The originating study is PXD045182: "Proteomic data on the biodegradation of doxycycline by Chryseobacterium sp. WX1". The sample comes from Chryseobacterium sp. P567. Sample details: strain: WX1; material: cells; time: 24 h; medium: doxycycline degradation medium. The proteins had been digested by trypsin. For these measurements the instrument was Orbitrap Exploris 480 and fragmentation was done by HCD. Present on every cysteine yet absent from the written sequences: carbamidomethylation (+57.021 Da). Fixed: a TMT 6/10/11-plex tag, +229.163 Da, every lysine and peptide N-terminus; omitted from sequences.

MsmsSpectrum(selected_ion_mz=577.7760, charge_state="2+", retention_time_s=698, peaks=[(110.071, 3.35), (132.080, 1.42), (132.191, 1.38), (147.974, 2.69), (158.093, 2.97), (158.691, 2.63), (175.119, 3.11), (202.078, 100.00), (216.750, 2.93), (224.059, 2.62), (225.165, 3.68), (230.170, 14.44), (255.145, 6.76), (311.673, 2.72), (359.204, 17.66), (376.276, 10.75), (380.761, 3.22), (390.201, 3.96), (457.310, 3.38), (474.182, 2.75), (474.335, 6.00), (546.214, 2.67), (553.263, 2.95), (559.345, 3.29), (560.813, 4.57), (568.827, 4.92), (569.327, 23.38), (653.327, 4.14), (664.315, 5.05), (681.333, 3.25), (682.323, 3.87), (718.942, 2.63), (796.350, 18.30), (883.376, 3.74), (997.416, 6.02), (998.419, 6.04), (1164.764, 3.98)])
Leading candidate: CYQDSPR (very strong)
PTMs: only the fixed ones
Error: -1.3 ppm
Share of listed intensity explained: 26%
Peptide ends: one end was not made by the enzyme
Order not fixed by the main ion series: Q3-D4
Peak annotations: y1 (175.119), y3 (359.204), b1 (390.201), b2 (553.263), b4 (796.350), b5 (883.376), y1-17 (158.093), y2-17 (255.145), a3 (653.327), intact tag (230.170)